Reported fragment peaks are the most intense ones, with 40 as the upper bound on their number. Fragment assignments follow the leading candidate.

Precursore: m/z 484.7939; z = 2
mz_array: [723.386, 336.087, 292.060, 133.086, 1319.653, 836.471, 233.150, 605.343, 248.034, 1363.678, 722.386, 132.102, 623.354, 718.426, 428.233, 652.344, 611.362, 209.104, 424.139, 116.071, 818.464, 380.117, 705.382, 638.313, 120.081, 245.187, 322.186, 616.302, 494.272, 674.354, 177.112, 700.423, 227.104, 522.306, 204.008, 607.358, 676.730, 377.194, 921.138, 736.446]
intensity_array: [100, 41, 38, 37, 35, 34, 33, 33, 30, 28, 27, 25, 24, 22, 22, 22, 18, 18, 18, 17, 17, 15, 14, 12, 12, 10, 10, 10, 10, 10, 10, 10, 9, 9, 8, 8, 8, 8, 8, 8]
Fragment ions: y(1) +L at 132.102, y(2) +T at 233.150, b(2) +AH at 209.104, b(3) +L at 322.186, b(5) +SL at 522.306, b(6) +T at 623.354, b(7) +I at 736.446, b(6)-H2O at 605.343, b(7)-H2O at 718.426
Matches:
#1 AHLSLTITL (near certain)
Formula: C44H77N11O13; Calculated monoisotopic mass: 967.5702 Da; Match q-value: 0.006; Protein: Urokinase plasminogen activator surface receptor (PLAUR, Q03405); Observed mass: 967.573 Da; Residues the ladder does not order: A1-H2, S4-L5

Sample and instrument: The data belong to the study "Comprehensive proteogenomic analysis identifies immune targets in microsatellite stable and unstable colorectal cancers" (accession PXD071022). The biological material was derived from Homo sapiens. The sample: material: primary tumor tissue (colon); clinical group: colorectal adenocarcinoma; extract: HLA class I peptides (W6/32 immunoprecipitation). The peptides were measured without protease digestion. Tandem mass spectra were obtained on Orbitrap Ascend.